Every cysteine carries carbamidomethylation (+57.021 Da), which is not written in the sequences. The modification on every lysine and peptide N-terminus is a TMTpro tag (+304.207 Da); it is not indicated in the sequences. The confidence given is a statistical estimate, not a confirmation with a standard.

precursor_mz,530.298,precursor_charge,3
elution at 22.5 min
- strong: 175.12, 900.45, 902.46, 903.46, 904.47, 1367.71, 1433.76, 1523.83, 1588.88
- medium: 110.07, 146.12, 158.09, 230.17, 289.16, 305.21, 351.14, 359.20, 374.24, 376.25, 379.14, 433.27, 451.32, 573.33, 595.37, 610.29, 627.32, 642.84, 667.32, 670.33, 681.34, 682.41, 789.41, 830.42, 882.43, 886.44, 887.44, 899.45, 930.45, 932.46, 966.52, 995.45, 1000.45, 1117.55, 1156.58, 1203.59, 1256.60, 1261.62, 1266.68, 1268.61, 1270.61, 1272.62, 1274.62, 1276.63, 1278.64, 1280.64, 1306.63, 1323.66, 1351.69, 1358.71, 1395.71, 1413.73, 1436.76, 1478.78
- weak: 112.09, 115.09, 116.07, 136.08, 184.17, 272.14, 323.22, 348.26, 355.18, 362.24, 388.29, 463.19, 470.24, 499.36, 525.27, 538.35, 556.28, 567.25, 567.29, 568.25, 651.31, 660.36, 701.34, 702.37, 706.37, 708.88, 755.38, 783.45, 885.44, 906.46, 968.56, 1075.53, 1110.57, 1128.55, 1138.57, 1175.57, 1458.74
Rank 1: RESETSGSK [0.90]
Protein: Rho GTPase-activating protein 21 (Arhgap21, Q6DFV3)
Position in protein: 1454-1462
Labelled peaks:
112.09	Imm-R-NH3
305.21	tag ion
451.32	y1
538.35	y2
573.33	b2-NH3
595.37	y3
660.36	b3-NH3
682.41	y4
783.45	y5
789.41	b4-NH3
1110.57	y8-H2O
1138.57	b8
1588.88	precursor

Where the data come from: Sampled organism(s): Mus musculus. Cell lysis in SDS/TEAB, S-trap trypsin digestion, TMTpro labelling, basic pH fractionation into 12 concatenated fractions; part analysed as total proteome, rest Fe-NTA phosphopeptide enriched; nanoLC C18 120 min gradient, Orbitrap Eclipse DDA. The digestion used trypsin.